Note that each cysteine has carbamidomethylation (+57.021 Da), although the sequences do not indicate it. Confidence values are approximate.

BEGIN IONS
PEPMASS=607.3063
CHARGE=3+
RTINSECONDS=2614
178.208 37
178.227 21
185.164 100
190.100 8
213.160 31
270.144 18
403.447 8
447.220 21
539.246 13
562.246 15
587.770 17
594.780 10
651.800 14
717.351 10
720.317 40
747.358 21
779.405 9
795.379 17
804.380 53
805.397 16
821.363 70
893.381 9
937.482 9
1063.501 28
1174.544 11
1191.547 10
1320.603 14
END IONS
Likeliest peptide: VISSIEQK[+114.0429]TSADGNEK
Est. probability: 99%
Modifications: a diglycine remnant of ubiquitin on K8
Molecular formula: C74H126N22O31
Matched intensity: 70%
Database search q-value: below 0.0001
Protein's organism: Homo sapiens
Measured neutral mass: 1818.897 Da
Assigned peaks: a2 (185.16), y8 (821.36), y14++ (804.38), y7 (720.32), b2 (213.16), y9 (1063.50), y4 (447.22), y14-H2O++ (795.38), y10-NH3++ (587.77), y5 (562.25), y11-H2O++ (651.80), y11 (1320.60), y10-NH3 (1174.54), y12++ (717.35)

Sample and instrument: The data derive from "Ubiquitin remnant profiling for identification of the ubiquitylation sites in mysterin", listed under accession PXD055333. Biological source: Homo sapiens. Conditions of this sample: strain: HEK293T; material: cells; genotype: mysterin RING finger mutant (H4014N) overexpression; extract: K-ε-GG ubiquitin remnant peptide enrichment. Protease: trypsin. Data were collected with HCD fragmentation on Orbitrap Fusion Lumos.